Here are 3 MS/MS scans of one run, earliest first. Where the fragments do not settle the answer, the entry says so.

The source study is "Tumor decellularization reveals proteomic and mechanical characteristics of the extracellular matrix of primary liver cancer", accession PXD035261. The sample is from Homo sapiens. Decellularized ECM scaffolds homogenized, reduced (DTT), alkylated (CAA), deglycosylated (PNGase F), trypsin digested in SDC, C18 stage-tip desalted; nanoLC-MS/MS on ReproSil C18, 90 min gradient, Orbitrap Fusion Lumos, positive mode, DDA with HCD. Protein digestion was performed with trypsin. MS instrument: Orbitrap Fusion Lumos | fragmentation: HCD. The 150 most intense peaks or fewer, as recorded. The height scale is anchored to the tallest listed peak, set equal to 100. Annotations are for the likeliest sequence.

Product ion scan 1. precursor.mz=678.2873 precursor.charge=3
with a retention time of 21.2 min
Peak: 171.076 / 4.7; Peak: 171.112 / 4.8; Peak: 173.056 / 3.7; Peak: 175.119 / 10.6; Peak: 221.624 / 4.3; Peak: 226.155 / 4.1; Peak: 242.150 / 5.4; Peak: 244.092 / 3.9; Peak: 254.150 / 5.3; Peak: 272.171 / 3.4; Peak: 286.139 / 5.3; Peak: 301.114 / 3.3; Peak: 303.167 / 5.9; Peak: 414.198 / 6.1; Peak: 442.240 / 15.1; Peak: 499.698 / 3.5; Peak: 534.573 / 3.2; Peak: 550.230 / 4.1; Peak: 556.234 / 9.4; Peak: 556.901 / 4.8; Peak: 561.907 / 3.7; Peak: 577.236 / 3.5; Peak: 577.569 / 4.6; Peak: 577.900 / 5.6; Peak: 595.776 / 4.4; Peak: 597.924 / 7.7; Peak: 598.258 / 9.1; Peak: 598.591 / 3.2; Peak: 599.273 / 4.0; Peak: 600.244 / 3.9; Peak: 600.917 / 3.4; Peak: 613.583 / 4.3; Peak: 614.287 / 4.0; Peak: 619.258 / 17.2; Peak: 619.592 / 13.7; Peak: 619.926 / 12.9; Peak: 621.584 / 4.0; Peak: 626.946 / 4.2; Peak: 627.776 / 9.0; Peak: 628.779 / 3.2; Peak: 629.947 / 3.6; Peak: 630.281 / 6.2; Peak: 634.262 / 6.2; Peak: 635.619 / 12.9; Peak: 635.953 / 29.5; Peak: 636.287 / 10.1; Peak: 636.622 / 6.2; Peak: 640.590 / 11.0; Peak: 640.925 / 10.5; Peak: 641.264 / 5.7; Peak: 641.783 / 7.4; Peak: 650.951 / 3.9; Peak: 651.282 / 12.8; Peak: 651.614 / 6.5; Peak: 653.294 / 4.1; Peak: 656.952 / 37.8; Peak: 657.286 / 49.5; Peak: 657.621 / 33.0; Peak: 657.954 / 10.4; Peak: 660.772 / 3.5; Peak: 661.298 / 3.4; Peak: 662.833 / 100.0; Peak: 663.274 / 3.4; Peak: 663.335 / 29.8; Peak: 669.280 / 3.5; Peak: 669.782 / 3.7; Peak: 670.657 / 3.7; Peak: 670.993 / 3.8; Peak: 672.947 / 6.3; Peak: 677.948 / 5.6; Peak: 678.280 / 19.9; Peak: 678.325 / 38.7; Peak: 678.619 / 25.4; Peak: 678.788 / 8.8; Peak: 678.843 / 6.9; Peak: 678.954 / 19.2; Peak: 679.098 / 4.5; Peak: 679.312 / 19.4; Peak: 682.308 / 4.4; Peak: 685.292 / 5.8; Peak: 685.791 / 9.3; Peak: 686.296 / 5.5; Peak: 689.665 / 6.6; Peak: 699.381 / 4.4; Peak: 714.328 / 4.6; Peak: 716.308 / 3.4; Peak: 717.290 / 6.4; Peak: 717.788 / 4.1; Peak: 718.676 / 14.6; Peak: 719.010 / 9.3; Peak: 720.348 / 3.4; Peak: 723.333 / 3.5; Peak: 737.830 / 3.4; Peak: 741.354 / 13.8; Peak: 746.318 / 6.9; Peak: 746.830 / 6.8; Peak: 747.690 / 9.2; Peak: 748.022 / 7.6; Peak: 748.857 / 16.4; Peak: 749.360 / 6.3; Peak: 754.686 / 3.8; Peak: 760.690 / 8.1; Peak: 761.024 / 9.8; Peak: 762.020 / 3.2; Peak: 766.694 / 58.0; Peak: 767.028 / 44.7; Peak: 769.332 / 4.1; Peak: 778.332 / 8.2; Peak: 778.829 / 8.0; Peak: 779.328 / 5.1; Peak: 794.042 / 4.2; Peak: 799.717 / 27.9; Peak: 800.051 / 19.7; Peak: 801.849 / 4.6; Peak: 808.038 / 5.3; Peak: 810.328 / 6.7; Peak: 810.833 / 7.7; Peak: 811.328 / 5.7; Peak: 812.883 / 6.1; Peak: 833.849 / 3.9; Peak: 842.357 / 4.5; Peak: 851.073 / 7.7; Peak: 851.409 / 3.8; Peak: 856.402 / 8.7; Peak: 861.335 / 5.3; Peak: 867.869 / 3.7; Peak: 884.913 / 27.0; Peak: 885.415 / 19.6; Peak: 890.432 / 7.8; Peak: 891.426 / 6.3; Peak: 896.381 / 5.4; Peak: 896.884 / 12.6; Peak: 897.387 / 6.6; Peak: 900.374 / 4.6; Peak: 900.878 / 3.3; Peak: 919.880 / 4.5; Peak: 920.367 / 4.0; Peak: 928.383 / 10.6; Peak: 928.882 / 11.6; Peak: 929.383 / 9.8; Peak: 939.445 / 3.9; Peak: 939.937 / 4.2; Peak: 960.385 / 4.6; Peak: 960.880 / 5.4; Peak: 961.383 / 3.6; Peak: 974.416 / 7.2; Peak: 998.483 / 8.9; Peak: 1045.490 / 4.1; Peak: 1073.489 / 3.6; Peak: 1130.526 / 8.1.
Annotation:
mz,ion
175.119,y1 +R
663.274,y5
717.290,y11++
810.328,y12++ +W
621.584,y14+++ +DQ
960.385,y15++ +G
640.590,y15+++
171.112,b2 +IG
286.139,b3 +D
414.198,b4 +Q
685.791,b11++
861.335,y7-CH4SO
685.292,y11-CH4SO++
778.332,y12-CH4SO++
928.383,y15-CH4SO++
656.952,parent-CH4SO+++
678.280,parent+++
640.925,y15+++ iso1
641.264,y15+++ iso2
657.286,parent-CH4SO+++ iso1
657.621,parent-CH4SO+++ iso2
657.954,parent-CH4SO+++ iso3
678.619,parent+++ iso1
678.954,parent+++ iso2
686.296,b11++ iso1
717.788,y11++ iso1
778.829,y12-CH4SO++ iso1
779.328,y12-CH4SO++ iso2
810.833,y12++ iso1
811.328,y12++ iso2
928.882,y15-CH4SO++ iso1
929.383,y15-CH4SO++ iso2
960.880,y15++ iso1
961.383,y15++ iso2
Top candidate: IGDQWDKQHDM(+15.99)GHM(+31.99)MR
Match confidence: speculative, 20%
Other possibilities: IGDQWDKQHDM(+15.99)GHMM(+31.99)R [speculative, 20%]; another sequence or form [tentative, 60%]

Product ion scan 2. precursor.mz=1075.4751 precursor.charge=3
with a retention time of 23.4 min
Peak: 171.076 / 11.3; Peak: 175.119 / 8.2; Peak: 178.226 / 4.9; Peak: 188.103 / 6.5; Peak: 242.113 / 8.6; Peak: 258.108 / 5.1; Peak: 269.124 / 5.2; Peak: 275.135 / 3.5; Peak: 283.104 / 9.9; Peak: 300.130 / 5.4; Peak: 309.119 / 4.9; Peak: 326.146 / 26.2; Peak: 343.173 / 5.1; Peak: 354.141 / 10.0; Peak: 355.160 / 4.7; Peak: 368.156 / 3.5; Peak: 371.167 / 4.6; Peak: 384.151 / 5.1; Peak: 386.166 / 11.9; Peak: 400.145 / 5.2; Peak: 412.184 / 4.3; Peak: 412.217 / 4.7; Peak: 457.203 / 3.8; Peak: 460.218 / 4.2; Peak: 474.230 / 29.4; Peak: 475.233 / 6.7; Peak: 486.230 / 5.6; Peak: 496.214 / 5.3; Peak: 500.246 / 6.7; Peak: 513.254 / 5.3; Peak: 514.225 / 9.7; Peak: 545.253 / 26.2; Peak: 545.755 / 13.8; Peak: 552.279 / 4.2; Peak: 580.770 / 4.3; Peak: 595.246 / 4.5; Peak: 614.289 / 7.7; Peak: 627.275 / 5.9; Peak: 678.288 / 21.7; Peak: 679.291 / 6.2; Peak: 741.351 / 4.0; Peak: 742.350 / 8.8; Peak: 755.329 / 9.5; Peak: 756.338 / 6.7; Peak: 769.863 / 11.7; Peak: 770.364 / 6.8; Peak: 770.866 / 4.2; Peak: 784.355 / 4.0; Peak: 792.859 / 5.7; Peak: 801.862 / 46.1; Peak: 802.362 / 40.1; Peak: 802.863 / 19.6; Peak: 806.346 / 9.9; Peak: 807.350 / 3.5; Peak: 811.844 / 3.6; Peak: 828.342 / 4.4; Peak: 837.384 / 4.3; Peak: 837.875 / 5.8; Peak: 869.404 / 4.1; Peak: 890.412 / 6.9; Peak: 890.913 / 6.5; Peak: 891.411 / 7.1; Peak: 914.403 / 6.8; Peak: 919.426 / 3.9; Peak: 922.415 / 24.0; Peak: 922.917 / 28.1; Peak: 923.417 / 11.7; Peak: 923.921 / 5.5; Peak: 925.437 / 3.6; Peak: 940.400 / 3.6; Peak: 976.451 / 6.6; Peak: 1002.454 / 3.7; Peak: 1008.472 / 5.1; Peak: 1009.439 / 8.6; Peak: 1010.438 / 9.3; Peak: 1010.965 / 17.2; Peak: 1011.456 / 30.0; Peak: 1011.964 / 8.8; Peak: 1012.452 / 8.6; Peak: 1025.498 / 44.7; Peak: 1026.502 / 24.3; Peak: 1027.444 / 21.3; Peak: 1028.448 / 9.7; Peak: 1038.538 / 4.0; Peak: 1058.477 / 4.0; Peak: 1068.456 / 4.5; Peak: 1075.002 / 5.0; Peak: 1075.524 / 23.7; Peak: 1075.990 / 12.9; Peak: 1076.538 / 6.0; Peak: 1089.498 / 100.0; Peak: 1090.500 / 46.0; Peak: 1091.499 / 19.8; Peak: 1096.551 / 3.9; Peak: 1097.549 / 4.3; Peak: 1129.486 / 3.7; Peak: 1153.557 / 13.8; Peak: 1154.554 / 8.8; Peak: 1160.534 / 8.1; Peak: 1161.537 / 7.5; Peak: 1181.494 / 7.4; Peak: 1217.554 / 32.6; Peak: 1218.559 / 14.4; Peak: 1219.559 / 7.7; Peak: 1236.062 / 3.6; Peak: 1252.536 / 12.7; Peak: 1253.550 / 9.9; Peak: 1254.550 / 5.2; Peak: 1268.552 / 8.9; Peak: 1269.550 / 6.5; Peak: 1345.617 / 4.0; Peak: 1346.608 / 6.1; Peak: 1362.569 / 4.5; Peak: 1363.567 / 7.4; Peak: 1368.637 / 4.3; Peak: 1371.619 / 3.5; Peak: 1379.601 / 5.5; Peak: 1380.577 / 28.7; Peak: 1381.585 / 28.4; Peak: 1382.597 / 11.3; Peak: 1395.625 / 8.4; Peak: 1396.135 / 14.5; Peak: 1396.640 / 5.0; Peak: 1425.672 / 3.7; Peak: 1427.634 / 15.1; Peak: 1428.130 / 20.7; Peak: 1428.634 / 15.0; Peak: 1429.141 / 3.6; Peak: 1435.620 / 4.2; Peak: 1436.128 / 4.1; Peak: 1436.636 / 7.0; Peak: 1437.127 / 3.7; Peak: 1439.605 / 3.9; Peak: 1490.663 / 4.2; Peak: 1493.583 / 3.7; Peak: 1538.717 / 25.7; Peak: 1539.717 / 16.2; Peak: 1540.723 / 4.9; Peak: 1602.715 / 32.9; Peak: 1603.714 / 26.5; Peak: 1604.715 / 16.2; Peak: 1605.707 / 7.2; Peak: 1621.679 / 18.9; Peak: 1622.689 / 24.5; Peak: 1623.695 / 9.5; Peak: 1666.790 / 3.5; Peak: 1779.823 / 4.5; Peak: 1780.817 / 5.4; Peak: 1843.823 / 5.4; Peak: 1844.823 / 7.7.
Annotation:
mz,ion
175.119,y1 +R
474.230,y4 +P(+15.99)GE
678.288,y6 +GM(+15.99)
806.346,y7 +Q
919.426,y8 +L
460.218,y8++
976.451,y9 +G
1089.498,y10 +P(+15.99)
545.253,y10++
1160.534,y11 +A
580.770,y11++
1217.554,y12 +G
1345.617,y13 +Q
1602.715,y16 +P(+15.99)GS
801.862,y16++
837.384,y17++ +A
1843.823,y19 +P(+15.99)G
922.415,y19++
1236.062,y27++
1427.634,y31++
300.130,b4
371.167,b5 +A
627.275,b15++
343.173,y3-H2O
457.203,y4-NH3
614.289,y6-CH4SO
742.350,y7-CH4SO
1025.498,y10-CH4SO
513.254,y10-CH4SO++
1153.557,y12-CH4SO
1425.672,y15-CH4SO
1538.717,y16-CH4SO
769.863,y16-CH4SO++
792.859,y16-H2O++
1779.823,y19-CH4SO
890.412,y19-CH4SO++
283.104,b4-NH3
354.141,b5-NH3
171.076,internal P(+15.99)G
242.113,internal GAP(+15.99)
258.108,internal P(+15.99)GS
269.124,internal PGN
355.160,internal P(+15.99)GAP(+15.99)
384.151,internal PGND
386.166,internal P(+15.99)GSQ
412.184,internal P(+15.99)GAP(+15.99)G
412.217,internal P(+15.99)GLQ
514.225,internal P(+15.99)GSQGA
475.233,y4 iso1
545.755,y10++ iso1
679.291,y6 iso1
770.364,y16-CH4SO++ iso1
770.866,y16-CH4SO++ iso2
802.362,y16++ iso1
802.863,y16++ iso2
807.350,y7 iso1
890.913,y19-CH4SO++ iso1
891.411,y19-CH4SO++ iso2
922.917,y19++ iso1
923.417,y19++ iso2
923.921,y19++ iso3
1026.502,y10-CH4SO iso1
1090.500,y10 iso1
1091.499,y10 iso2
1154.554,y12-CH4SO iso1
1161.537,y11 iso1
1218.559,y12 iso1
1219.559,y12 iso2
1428.130,y31++ iso1
1428.634,y31++ iso2
1429.141,y31++ iso3
1539.717,y16-CH4SO iso1
1540.723,y16-CH4SO iso2
1603.714,y16 iso1
1604.715,y16 iso2
1605.707,y16 iso3
1780.817,y19-CH4SO iso1
1844.823,y19 iso1
Top candidate: GANGAPGNDGAKGDAGAP(+15.99)GAP(+15.99)GSQGAP(+15.99)GLQGM(+15.99)P(+15.99)GER
Match confidence: speculative, 35%
Other possibilities: another sequence or form [fair, 65%]

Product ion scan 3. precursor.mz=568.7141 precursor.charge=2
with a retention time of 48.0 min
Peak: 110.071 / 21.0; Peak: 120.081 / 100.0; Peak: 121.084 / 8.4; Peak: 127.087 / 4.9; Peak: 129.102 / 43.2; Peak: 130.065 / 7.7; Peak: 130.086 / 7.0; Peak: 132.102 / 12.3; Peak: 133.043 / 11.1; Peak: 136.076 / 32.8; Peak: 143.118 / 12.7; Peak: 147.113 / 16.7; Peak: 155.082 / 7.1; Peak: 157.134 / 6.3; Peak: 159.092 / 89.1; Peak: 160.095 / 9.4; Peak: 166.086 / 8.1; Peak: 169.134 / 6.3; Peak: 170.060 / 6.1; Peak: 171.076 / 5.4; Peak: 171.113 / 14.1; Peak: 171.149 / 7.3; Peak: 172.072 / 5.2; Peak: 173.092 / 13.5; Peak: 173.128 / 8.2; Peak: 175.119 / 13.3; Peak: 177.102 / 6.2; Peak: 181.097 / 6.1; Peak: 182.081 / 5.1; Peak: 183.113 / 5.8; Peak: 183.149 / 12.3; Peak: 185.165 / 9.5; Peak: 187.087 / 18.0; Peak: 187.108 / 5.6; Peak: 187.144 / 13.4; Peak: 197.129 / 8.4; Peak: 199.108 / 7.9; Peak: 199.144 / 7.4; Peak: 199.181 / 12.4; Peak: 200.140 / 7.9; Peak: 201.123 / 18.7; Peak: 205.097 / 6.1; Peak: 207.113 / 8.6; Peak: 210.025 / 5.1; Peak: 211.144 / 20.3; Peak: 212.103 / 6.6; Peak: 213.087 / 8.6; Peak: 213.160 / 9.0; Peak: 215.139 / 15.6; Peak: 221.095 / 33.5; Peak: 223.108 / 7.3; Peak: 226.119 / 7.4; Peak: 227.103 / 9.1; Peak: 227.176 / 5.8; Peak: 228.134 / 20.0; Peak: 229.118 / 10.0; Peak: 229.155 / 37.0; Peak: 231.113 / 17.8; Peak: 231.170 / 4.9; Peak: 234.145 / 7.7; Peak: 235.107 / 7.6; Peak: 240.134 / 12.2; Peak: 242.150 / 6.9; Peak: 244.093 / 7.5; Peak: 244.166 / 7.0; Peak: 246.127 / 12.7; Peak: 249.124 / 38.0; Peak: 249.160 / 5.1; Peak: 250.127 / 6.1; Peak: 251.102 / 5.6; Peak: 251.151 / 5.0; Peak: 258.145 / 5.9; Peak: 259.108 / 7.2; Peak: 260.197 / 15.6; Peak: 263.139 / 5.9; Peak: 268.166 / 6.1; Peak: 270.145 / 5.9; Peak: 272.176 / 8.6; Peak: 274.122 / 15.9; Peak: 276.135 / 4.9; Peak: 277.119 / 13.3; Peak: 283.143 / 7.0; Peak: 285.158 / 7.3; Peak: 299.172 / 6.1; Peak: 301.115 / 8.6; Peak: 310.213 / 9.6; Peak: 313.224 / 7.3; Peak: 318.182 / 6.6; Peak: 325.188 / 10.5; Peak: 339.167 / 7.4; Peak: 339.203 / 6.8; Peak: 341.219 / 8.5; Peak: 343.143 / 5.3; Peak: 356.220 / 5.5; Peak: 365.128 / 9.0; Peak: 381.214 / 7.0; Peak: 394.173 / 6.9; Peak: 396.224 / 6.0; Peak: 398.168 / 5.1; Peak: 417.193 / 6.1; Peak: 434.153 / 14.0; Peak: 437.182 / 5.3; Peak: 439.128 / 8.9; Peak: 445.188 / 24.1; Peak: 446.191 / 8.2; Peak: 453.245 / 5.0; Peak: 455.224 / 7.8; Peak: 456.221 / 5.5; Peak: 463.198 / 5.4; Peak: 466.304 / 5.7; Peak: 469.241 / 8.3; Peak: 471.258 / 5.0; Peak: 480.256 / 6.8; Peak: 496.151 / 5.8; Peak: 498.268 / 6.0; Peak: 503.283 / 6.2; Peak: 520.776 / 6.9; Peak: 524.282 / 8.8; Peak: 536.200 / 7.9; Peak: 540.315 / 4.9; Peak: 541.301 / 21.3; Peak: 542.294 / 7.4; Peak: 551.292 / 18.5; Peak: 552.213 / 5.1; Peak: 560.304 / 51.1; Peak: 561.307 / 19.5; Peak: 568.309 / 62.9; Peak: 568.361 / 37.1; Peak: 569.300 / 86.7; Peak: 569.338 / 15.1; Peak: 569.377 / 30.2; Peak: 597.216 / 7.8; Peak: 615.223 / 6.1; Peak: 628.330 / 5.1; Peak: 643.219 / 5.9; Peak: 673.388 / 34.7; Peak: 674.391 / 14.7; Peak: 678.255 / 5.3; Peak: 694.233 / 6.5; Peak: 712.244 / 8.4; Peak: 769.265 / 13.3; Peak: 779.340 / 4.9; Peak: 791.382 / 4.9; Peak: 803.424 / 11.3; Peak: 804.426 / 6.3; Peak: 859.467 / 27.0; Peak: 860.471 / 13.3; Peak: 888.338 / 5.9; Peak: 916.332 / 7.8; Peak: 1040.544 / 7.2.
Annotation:
mz,ion
221.095,y2 +MA
274.122,b2 +C(+57.02)L
434.153,b3 +C(+57.02)
597.216,b4 +Y
712.244,b5 +D
769.265,b6 +G
916.332,b7 +F
694.233,b5-H2O
133.043,a1
246.127,a2
888.338,a7
120.081,immonium F
136.076,immonium Y
121.084,immonium F iso1
Top candidate: C(+57.02)LC(+57.02)YDGFMA
Match confidence: fair, 70%
Other possibilities: another sequence or form [speculative, 30%]